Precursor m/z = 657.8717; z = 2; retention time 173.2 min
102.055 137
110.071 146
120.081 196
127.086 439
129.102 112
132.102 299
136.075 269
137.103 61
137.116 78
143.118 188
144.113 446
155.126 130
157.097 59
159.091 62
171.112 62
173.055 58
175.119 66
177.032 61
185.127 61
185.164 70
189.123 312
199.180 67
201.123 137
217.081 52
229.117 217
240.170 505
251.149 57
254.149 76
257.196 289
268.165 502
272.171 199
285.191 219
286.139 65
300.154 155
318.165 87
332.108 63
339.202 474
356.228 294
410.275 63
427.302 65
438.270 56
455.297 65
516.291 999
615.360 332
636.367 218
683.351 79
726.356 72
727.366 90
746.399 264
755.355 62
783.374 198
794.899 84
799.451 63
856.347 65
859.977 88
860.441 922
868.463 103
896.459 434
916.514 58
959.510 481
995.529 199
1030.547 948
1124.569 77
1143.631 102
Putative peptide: (+43.01)-KLAVNMVPFPR
Certainty: firm, 99%
Not ruled out: none close
Elemental formula: C60H99N17O14S
Matched intensity: 57%
Backbone bonds with an ion: 9 of 10
Peak assignments: y1 at 175.12, y2 at 272.17, y4 at 516.29, y5 at 615.36, y6 at 746.40, y7 at 860.44, y8 at 959.51, y9 at 1030.55, y10 at 1143.63, b2 at 285.19, b3 at 356.23, b4 at 455.30, b7 at 799.45, b2-NH3 at 268.17, b3-NH3 at 339.20, b4-NH3 at 438.27, b6-NH3 at 683.35, a1 at 144.11, a2 at 257.20, a4 at 427.30, int. AV-CO at 143.12, int. AV at 171.11, int. LA at 185.13, imm F at 120.08

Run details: The sample derives from Homo sapiens. Sample details: material: cells; strain: 143B.TK- and its rho0 derivative (mixed); method: SILAC labelling, Q Exactive; silac mix: rho0 cells versus parental 143B.TK- cells; fraction: pH 8. The enzyme used for digestion was trypsin. Precursor fragmentation: HCD.